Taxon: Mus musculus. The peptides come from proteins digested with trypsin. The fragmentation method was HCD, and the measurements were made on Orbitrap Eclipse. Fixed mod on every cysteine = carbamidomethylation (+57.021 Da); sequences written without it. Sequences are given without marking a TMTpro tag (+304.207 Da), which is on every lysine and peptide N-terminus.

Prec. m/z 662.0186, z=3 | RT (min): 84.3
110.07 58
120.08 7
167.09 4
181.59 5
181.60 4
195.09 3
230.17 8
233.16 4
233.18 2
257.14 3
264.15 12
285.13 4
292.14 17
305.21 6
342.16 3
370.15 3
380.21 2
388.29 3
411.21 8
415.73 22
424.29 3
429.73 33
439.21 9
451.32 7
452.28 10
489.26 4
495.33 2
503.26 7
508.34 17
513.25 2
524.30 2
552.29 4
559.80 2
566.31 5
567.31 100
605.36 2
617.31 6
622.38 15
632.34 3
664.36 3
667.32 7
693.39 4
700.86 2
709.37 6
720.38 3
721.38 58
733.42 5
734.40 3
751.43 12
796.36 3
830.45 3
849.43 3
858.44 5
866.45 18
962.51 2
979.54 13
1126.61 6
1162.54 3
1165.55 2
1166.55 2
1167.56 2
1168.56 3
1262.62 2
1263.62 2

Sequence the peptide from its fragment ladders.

The 3+ precursor at m/z 662.0186 corresponds to a neutral mass of 1983.034 Da.

In the y series, reading runs from the C-terminus and begins at water plus a proton (19.018):
y1 451.32: +432.30 = K(+304.21)
y2 508.34: +57.02 = G
y3 622.38: +114.04 = N
y4 751.43: +129.05 = E
y5 866.45: +115.02 = D
y6 979.54: +113.09 = L/I
y7 1126.61: +147.07 = F
Remainder from the last y ion to MH+: 857.43 = unidentified residues

The b-ion series, read from the N-terminus, with a start of 1.007 (one proton):
b1 452.28: +451.27 = F with the terminal +304.21
b2 567.31: +115.03 = D
b3 664.36: +97.05 = P
b4 721.38: +57.02 = G
b5 858.44: +137.06 = H

Assigned peptide FDPGHFLDENGK, theoretical mass 1983.035 Da. These steps cannot tell L from I.

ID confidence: high
Fragment matches: 451.32 = y1, 508.34 = y2, 622.38 = y3, 751.43 = y4, 866.45 = y5, 979.54 = y6, 1126.61 = y7, 632.34 = y8²⁺, 709.37 = y10²⁺, 452.28 = b1, 567.31 = b2, 664.36 = b3, 721.38 = b4, 858.44 = b5, 429.73 = b5²⁺, 503.26 = b6²⁺, 559.80 = b7²⁺, 617.31 = b8²⁺, 605.36 = y3-NH3, 733.42 = y4-H2O, 734.40 = y4-NH3, 849.43 = y5-NH3, 962.51 = y6-NH3, 700.86 = y10-NH3²⁺, 424.29 = a1, 693.39 = a4, 830.45 = a5, 167.09 = GH-CO internal, 195.09 = GH internal, 257.14 = HF-CO internal, 285.13 = HF internal, 292.14 = PGH internal, 342.16 = GHF internal, 439.21 = PGHF internal, 513.25 = HFLD internal, 552.29 = PGHFL internal, 667.32 = PGHFLD internal, 110.07 = H immonium, 120.08 = F immonium, 305.21 = whole tag